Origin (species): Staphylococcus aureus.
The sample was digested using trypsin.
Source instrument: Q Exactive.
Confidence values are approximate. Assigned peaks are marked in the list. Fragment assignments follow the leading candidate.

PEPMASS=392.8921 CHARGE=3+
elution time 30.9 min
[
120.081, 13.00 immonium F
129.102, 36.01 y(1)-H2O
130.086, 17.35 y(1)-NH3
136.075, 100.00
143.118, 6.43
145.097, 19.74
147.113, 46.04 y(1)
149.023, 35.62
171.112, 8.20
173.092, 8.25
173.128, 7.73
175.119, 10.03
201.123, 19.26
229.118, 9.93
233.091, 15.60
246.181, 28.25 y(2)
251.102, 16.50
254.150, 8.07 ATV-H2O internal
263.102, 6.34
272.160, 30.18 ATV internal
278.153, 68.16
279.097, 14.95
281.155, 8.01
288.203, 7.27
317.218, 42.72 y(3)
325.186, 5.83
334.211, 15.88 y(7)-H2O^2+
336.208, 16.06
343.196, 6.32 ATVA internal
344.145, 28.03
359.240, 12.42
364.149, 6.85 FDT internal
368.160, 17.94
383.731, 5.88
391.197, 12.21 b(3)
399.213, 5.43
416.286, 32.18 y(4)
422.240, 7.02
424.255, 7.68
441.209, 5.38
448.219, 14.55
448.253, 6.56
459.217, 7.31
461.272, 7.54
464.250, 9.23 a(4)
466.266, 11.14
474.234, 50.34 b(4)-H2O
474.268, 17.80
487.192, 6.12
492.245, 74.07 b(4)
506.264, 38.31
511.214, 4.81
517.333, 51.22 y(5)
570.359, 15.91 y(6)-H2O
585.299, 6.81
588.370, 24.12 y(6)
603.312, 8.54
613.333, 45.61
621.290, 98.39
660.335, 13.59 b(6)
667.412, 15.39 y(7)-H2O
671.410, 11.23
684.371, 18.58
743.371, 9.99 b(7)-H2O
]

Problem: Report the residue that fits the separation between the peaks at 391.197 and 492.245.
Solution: The gap equals 101.048 and corresponds to threonine (T), which has a residue mass of 101.048.

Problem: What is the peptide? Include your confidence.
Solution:
1. KFDTPATVAVK [firm]

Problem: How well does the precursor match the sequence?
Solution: The computed m/z is 392.8923; the error is therefore -0.5 ppm.

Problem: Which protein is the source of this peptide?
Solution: Bifunctional purine biosynthesis protein PurH (purH, A0A2C9TWR9), residues 245 to 255.

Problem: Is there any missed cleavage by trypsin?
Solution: 1, namely after K1.